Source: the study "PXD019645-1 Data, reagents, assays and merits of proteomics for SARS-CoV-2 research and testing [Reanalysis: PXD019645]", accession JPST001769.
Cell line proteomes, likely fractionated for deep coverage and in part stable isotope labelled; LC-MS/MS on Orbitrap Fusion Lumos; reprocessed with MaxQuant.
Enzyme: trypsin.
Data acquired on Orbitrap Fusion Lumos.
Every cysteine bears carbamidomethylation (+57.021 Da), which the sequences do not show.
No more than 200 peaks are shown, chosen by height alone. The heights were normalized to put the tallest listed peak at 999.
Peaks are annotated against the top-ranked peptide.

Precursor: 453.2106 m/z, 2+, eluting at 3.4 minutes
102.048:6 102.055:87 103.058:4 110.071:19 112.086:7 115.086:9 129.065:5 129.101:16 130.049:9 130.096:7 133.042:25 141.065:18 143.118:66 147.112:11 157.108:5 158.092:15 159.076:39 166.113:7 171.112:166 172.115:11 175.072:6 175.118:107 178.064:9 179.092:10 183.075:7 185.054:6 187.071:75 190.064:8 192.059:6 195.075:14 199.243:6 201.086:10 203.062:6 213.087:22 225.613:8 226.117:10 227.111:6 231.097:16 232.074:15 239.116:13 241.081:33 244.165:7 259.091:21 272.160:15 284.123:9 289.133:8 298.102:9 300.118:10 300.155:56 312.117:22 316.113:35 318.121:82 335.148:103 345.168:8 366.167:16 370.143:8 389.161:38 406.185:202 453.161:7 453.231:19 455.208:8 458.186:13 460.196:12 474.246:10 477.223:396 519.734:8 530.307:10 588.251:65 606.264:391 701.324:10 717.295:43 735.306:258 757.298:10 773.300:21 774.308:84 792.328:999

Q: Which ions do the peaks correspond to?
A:
- 792.33: y7
- 477.22: y4
- 606.26: y5
- 735.31: y6
- 406.19: y3
- 171.11: b2
- 175.12: y1
- 335.15: y2
- 102.06: immonium E
- 318.12: y2-17
- 187.07: int(GE)
- 143.12: a2
- 588.25: y5-18
- 300.16: b3
- 717.30: y6-18
- 159.08: int(GE-28)
- 389.16: y3-17
- 316.11: int(GEE)
- 241.08: int(EE-18)
- 133.04: immonium C(cam)
- 259.09: int(EE)
- 231.10: int(EE-28)
- 158.09: y1-17
- 232.07: int(AC)
- 272.16: a3
- 239.12: y4^2
- 460.20: y4-17
- 172.12: b2 13C
- 201.09: int(EA)
- 298.10: int(GEE-18)
- 183.08: int(EA-18)
- 112.09: immonium R-17
- 157.11: y1-18
- 103.06: immonium E 13C

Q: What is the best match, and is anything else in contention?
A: LGEEAACR (0.99)

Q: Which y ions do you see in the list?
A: y1, y2, y3, y4, y5, y6 and y7.